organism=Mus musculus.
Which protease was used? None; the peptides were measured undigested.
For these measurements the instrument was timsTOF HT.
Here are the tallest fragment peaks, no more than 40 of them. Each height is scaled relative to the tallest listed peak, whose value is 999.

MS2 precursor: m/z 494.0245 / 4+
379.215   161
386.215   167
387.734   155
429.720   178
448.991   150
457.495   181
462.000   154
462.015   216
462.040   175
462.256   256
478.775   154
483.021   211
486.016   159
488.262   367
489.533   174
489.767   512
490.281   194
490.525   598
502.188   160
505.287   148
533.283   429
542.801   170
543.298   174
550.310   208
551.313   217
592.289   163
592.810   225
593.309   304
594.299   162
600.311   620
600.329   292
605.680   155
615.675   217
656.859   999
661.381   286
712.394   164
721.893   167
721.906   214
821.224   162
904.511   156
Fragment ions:
ion	m/z
y8^2	542.801
y9^2	600.311
y10^2	656.859
y14^3	615.675
b3	386.215
b4	533.283
b5	661.381
b6^2	387.734
y11-17^2	712.394
a4	505.287
p-17^4	489.767
y8^2 isotope	543.298
Best hit: QRTFKLDYSRDRFLK (strong, 90%)
Mods: none | Molecular formula: C89H141N27O24 | Calculated mass: 1972.0643 Da | Mass error: +2.3 ppm | Backbone bonds with an ion: 6 of 14 | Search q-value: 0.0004 | Observed mass: 1972.069 Da | Residues whose order the peaks leave open: R2-T3, Y8-K15